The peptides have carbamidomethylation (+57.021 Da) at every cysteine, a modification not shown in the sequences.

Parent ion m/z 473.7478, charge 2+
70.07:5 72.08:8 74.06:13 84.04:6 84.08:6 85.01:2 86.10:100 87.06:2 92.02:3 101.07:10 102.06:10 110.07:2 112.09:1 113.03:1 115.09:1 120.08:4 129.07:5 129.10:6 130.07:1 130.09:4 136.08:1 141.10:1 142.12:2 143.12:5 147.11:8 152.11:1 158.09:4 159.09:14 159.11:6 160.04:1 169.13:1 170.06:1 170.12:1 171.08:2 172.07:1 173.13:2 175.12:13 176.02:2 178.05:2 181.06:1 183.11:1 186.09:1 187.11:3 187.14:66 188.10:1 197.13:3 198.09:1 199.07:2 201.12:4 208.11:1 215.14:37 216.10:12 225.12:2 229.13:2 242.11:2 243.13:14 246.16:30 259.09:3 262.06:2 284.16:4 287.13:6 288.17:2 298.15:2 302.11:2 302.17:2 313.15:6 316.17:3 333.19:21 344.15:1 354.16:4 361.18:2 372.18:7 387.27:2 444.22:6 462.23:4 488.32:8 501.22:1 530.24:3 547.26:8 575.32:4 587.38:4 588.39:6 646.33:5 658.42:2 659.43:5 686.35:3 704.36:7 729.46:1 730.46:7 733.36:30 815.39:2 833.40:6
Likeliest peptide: LEELEWK [0.99]
Modified residues: none; Chemical formula: C44H67N9O14; Share of listed intensity explained: 44%; Bond coverage: 6 of 6; From protein: Phosducin-like protein 2 (Pdcl2, Q78Y63); Location: 189-195; Observed mass: 945.481 Da; Order taken from the database: none
What each peak is: immonium E-H2O at 84.04, immonium K-NH3 at 84.08, immonium L/I at 86.10, immonium E at 102.06, y1-H2O at 129.10, y1-NH3 at 130.09, y1 at 147.11, immonium W at 159.09, a2 at 215.14, b2-H2O at 225.12, b2 at 243.13, y2-NH3 at 316.17, y2 at 333.19, b3-H2O at 354.16, b3 at 372.18, y3-H2O at 444.22, y3 at 462.23, internal EELE at 501.22, y4 at 575.32, y5-H2O at 686.35, y5 at 704.36, y6-H2O at 815.39, y6 at 833.40

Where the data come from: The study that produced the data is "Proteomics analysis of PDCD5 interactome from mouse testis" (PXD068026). Sample: Mus musculus. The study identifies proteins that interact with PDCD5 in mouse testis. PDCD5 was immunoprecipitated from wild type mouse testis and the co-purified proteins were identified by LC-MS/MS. Proteolytic enzyme: trypsin. Analysis was carried out on Q Exactive Plus. Fragments with a clear isotope pattern were recalculated as singly charged ions.